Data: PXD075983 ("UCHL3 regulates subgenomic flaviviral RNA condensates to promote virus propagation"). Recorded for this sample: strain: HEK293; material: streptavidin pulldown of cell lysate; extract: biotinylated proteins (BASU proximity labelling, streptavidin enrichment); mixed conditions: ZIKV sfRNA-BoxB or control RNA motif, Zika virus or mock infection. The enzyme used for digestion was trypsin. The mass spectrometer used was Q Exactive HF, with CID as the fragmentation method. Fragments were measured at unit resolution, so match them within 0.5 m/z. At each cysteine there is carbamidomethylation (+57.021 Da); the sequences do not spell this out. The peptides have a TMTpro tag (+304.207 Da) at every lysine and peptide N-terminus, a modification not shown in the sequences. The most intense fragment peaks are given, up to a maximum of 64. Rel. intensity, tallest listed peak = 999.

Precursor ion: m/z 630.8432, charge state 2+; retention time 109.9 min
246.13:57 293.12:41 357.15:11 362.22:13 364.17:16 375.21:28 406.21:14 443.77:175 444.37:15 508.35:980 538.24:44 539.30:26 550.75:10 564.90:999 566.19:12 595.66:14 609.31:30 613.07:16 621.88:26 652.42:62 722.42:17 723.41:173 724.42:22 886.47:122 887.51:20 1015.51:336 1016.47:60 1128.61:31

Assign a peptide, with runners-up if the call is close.
AYIAYELN
Match confidence: 99%
Also possible: none

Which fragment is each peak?
- y2+, 246.13
- y3+, 375.21
- y4+, 538.24
- y5+, 609.31
- b2+, 539.30
- b3+, 652.42
- b4+, 723.41
- b5+, 886.47
- b6+, 1015.51
- b7+, 1128.61
- y3-H2O+, 357.15
- precursor-H2O++, 621.88
- b4+ isotope, 724.42
- b5+ isotope, 887.51
- b6+ isotope, 1016.47

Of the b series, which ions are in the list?
b2, b3, b4, b5, b6 and b7.

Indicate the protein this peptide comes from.
Acetyl-CoA carboxylase 1 (ACACA, Q13085), residues 1157 to 1164.

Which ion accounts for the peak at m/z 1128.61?
m/z 1128.61 = b7+; the first 7 residues (AYIAYEL), charge 1+.